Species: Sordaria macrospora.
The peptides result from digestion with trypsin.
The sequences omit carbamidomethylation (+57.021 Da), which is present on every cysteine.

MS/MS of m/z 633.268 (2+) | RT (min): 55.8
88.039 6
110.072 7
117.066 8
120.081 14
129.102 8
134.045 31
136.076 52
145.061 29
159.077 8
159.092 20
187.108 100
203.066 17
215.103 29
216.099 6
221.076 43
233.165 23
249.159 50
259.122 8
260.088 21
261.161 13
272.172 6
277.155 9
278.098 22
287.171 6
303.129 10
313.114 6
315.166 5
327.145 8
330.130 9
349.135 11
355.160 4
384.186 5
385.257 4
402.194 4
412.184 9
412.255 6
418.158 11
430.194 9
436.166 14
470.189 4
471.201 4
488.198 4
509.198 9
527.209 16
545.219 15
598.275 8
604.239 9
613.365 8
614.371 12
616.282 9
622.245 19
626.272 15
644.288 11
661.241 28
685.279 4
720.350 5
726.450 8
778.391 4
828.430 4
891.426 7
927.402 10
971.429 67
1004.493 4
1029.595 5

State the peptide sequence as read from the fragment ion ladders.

Precursor record: m/z 633.268 | charge 2+ | neutral mass 1264.521 Da.

Beginning at water plus a proton (19.018), read the y ions from the C-terminus:
y1 134.045: +115.027 = D
y2 221.076: +87.031 = S
y3 278.098: +57.022 = G
y4 349.135: +71.037 = A
y5 436.166: +87.031 = S
y6 622.245: +186.079 = W
The last y ion falls 643.28 short of MH+, which corresponds to a stretch that the mass alone does not identify

The b series is read from the N-terminus and starts from a proton (1.007):
b2 215.103: +214.096 = a gap, perhaps D + V
b3 330.130: +115.027 = D
b5 488.198: +158.068 = a gap, perhaps A + S, or G + T
b6 545.219: +57.021 = G
b7 644.288: +99.069 = V

These singly charged ions give only part of the sequence: <gap 214.096>D<gap 158.068>GVWSAGSD.

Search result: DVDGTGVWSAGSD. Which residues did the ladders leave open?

The gap of 214.096 is DV, calculated 214.095.
The gap of 158.068 is GT, calculated 158.069.
Whole peptide: calculated 1264.521 Da, measured 1264.521.

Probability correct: 99%
Fragment annotation: 88.039: a1, 117.066: int GS-CO, 134.045: y1, 145.061: int GS, 159.077: int GT, 159.092: imm W, 187.108: a2, 203.066: y2-H2O, 215.103: b2, 216.099: int GTG, 221.076: y2, 260.088: y3-H2O, 278.098: y3, 303.129: int SAGS, 315.166: int GTGV, 330.130: b3, 349.135: y4, 418.158: y5-H2O, 436.166: y5, 470.189: b5-H2O, 488.198: b5, 527.209: b6-H2O, 545.219: b6, 604.239: y6-H2O, 622.245: y6, 626.272: b7-H2O, 644.288: b7